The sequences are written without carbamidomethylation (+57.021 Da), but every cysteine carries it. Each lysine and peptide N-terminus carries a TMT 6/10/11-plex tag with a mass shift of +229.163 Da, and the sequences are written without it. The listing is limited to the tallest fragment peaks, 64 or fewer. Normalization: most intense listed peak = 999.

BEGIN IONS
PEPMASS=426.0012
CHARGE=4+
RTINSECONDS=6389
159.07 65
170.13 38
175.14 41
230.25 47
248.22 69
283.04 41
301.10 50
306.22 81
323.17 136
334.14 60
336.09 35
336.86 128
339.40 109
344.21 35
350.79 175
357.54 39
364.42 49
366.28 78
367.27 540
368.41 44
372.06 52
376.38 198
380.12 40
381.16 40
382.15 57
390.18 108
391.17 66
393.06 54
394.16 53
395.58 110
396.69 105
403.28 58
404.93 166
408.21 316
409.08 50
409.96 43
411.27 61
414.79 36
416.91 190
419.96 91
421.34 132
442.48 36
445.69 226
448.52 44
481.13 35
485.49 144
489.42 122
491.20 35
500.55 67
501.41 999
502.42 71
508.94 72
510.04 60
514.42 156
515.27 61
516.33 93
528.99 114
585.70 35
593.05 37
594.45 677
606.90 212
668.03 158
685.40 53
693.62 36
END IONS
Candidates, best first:
1) HFWCRPVIK, probability 0.99
Modifications: only the fixed ones; Cleavages seen: 6 of 8; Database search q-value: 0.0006; Organism: Mus musculus; Observed mass: 1699.976 Da; Order taken from the database: R5-V7
Identified fragments:
501.41  y6^2
594.45  y7^2
367.27  b1
606.90  b7^2
376.38  y1
350.79  b3^2
668.03  y8^2
514.42  b2
421.34  y5^2
489.42  y2
159.07  imm W
515.27  b2+i
368.41  b1+i

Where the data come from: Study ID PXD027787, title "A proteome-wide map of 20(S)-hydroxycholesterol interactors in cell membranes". Source organism: Mus musculus. Sample conditions: strain: NIH3T3; material: cell lysate; extract: biotinylated 20(S)-hydroxycholesterol probe pulldown; method: TMT10plex labelling, real-time search. Cleaved with trypsin. Spectra were acquired by CID fragmentation. Expect fragment mass errors of up to 0.5 m/z.